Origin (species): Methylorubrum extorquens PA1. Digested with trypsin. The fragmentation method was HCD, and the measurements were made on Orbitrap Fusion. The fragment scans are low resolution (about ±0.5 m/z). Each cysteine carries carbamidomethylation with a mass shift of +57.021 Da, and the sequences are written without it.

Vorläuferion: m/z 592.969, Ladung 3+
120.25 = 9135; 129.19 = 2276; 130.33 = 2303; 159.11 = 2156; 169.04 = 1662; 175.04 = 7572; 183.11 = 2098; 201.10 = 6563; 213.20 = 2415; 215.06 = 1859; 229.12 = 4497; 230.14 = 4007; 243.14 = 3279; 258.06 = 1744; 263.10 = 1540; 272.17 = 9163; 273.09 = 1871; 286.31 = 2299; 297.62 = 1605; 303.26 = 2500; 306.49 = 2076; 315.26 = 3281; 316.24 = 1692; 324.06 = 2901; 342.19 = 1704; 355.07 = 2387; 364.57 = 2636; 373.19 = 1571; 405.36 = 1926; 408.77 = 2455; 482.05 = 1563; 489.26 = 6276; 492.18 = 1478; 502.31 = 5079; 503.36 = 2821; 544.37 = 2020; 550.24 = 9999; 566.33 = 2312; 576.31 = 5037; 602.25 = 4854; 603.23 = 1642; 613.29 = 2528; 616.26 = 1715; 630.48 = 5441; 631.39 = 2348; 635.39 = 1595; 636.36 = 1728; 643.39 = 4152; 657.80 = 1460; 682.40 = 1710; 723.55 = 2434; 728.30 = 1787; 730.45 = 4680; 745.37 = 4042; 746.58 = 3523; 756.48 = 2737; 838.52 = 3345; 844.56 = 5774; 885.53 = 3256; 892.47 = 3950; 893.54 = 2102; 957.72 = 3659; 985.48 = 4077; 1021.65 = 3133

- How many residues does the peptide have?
  14 residues.

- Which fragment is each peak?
  120.25 [imm F]; 159.11 [imm W]; 175.04 [y1]; 201.10 [y3++]; 213.20 [b2-NH3]; 272.17 [y2]; 373.19 [y6++]; 502.31 [y4]; 544.37 [b4]; 613.29 [y5-NH3]; 630.48 [y5]; 631.39 [y5 M+1]; 643.39 [b5]; 745.37 [y6]; 756.48 [b6]; 838.52 [y13++]; 885.53 [b7]; 892.47 [y7]; 893.54 [y7 M+1]

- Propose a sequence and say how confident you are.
  1. TKQWVLEFDQTEPR | 0.99

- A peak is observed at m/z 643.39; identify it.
  m/z 643.39 is assigned as b5, that is, the first 5 residues (TKQWV), charge 1+.

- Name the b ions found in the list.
  b4, b5, b6 and b7.